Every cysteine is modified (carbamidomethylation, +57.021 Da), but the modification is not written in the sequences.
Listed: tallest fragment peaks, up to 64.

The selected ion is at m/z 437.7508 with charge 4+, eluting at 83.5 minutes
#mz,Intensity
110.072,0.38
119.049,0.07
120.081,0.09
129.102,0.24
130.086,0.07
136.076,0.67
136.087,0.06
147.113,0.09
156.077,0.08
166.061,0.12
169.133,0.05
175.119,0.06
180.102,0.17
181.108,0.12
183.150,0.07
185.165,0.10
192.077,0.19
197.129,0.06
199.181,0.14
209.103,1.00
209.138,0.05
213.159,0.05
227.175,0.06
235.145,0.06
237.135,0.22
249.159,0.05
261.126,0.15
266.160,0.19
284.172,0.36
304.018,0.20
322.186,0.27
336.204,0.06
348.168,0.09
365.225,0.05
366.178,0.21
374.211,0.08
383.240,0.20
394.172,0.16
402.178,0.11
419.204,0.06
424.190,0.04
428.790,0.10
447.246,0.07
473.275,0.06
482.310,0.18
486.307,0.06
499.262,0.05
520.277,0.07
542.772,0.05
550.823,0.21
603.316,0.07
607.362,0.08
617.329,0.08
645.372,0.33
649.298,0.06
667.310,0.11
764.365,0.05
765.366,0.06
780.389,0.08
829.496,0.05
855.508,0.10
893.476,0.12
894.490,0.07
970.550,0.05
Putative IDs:
1. ILM[Oxidation]LYKDPIYVVHK, 0.99
Calculated mass: 1746.9743 Da; Bonds covered: 8 of 13; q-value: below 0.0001; Observed mass: 1746.974 Da; Stretches of unproven order: L4-D7, P8-I9
Peak annotations: 110.072: Imm-H, 129.102: y1-H2O+, 130.086: y1-NH3+, 136.076: Imm-Y, 147.113: y1+, 199.181: a2+, 227.175: b2+, 266.160: y2-H2O+, 284.172: y2+, 336.204: int VVH, 374.211: b3+, 383.240: y3+, 424.190: int M[Oxidation]LY, 447.246: b7++, 473.275: int PIYV, 482.310: y4+, 520.277: int LYKD, 645.372: y5+, 855.508: y7+, 893.476: b7+

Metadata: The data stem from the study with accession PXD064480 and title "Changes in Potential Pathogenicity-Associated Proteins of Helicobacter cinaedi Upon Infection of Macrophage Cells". The sample was obtained from Helicobacter cinaedi CCUG 18818 = ATCC BAA-847. Recorded for this sample: strain: ATCC BAA-847. The protease here was trypsin. Instrument: Q Exactive HF.